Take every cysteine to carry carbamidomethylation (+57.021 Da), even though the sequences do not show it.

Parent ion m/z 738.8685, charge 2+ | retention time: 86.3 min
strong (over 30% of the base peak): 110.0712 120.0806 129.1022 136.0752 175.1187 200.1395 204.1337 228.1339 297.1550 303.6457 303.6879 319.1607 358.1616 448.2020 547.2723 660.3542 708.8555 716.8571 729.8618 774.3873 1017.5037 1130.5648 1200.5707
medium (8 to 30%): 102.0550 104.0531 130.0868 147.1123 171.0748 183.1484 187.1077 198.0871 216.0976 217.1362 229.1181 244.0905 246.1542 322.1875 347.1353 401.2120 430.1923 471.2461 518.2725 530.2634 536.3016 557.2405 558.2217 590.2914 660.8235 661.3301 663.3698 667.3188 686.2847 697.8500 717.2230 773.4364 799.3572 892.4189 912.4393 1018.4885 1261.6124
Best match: QSMIDEILVEDGK
ID confidence: high
Mods: none; Explained intensity: 41%; Bonds covered: 10 of 12; From protein: tRNA uridine 5-carboxymethylaminomethyl modification enzyme MnmG (mnmG, Q8DRS6); Protein positions: 124-136; Protein's organism: Streptococcus mutans
Fragment ions: 102.0550 (imm. E), 104.0531 (imm. M), 129.1022 (y1-H2O), 130.0868 (y1-NH3), 147.1123 (y1), 187.1077 (y2-NH3), 198.0871 (b2-H2O), 204.1337 (y2), 216.0976 (b2), 319.1607 (y3), 347.1353 (b3), 358.1616 (int(IDE)), 430.1923 (y4-H2O), 448.2020 (y4), 471.2461 (int(IDEI)), 547.2723 (y5), 557.2405 (b5-H2O), 558.2217 (b5-NH3), 660.3542 (y6), 686.2847 (b6-H2O), 729.8618 (p-H2O++), 773.4364 (y7), 799.3572 (b7-H2O), 912.4393 (b8-H2O), 1017.5037 (y9)

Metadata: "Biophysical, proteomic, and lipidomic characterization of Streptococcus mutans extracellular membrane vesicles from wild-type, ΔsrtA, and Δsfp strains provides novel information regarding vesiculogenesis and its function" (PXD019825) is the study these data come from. Derived from Streptococcus mutans serotype C. Recorded for this sample: material: cytoplasmic membrane; medium: Terleckyj defined medium; genotype: wild type. For digestion, trypsin was used. Spectrometer: Q Exactive HF.